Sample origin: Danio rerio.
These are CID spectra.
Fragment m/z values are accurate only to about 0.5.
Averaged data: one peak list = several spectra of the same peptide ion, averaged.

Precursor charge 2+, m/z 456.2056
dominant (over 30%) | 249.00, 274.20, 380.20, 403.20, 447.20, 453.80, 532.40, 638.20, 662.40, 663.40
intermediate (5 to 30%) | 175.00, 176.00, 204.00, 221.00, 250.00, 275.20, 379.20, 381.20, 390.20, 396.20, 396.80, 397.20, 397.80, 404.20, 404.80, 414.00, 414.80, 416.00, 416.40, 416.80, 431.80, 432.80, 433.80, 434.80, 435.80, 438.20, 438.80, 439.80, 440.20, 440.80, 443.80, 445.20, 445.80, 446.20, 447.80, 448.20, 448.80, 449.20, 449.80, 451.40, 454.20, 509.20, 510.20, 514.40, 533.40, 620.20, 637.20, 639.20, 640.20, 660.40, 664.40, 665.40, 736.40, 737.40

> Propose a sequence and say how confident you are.
Q[Gln->pyro-Glu]HMEEVR, high, 98%

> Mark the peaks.
y1: 175.00
b2: 249.00
y2: 274.20
b3: 380.20
b3+i: 381.20
y3: 403.20
y3+i: 404.20
p-H2O^2: 447.20
b4: 509.20
b4+i: 510.20
y4: 532.40
y4+i: 533.40
b5-H2O: 620.20
b5: 638.20
b5+i: 639.20
y5: 663.40
y5+i: 664.40
b6: 737.40